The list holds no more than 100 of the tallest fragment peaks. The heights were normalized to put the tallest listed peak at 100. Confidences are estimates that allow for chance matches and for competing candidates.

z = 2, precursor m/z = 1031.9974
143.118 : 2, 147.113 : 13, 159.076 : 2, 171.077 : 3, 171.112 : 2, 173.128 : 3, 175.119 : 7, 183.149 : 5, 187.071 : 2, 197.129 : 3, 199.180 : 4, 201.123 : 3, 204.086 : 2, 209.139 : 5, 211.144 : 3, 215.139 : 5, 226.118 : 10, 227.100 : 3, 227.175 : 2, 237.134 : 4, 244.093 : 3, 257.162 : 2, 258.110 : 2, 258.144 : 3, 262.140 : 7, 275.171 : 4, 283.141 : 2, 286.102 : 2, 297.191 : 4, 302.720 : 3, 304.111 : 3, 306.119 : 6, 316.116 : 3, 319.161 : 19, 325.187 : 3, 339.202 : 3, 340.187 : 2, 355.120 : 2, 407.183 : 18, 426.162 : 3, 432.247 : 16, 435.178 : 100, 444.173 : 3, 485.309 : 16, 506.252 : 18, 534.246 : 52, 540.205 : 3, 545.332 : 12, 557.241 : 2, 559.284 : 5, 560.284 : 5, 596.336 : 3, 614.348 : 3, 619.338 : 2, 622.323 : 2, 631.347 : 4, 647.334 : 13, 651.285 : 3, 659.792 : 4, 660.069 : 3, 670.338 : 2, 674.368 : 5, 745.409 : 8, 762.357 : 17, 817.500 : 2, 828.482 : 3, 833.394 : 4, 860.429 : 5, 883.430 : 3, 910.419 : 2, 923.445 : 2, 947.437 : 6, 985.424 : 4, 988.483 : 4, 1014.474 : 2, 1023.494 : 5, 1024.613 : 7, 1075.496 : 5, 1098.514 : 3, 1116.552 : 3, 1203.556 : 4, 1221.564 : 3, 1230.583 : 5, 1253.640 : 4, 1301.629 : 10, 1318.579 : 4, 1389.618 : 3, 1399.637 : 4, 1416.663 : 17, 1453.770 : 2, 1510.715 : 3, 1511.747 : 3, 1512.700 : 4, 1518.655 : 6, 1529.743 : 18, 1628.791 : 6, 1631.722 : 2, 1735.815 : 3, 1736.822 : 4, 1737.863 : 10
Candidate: [Gln->pyro-Glu]-QWHVIDANQQDAELLGDK
Confidence in the match: 0.99
Elemental formula: C90H135N25O31
Calculated monoisotopic mass: 2061.9756 Da
Explained intensity: 70%
Bond coverage: 16 of 17
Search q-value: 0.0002
From protein: Ribosomal protein L13 (mrpl-13, Q95QL2)
Stretches of unproven order: Q1-W2
Fragment annotation:
- internal-LG-CO, 143.118
- y1, 147.113
- internal-DA-CO, 159.076
- internal-LG, 171.112
- internal-DA, 187.071
- internal-LL-CO, 199.180
- internal-HV-CO, 209.139
- internal-LL, 227.175
- internal-HV, 237.134
- internal-QD, 244.093
- y2, 262.140
- internal-DAE, 316.116
- y3, 319.161
- a3, 407.183
- y4, 432.247
- b3, 435.178
- internal-QDAE, 444.173
- a4, 506.252
- b4, 534.246
- y5, 545.332
- a5, 619.338
- b5, 647.334
- b11-NH3 2+, 651.285
- b11 2+, 659.792
- y6, 674.368
- y7, 745.409
- b6, 762.357
- b7, 833.394
- y8, 860.429
- y16 2+, 883.430
- b8, 947.437
- y9, 988.483
- precursor-NH3 2+, 1023.494
- b9, 1075.496
- y10, 1116.552
- b10, 1203.556
- y11, 1230.583
- y12, 1301.629
- b11, 1318.579
- b12, 1389.618
- y13-NH3, 1399.637
- y13, 1416.663
- y14-H2O, 1511.747
- y14-NH3, 1512.700
- b13, 1518.655
- y14, 1529.743
- y15, 1628.791
- b14, 1631.722

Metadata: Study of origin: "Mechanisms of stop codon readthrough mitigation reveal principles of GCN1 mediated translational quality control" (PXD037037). The study covers Caenorhabditis elegans and Homo sapiens. Digestion enzyme: trypsin. Spectra from Q Exactive HF, fragmentation method HCD.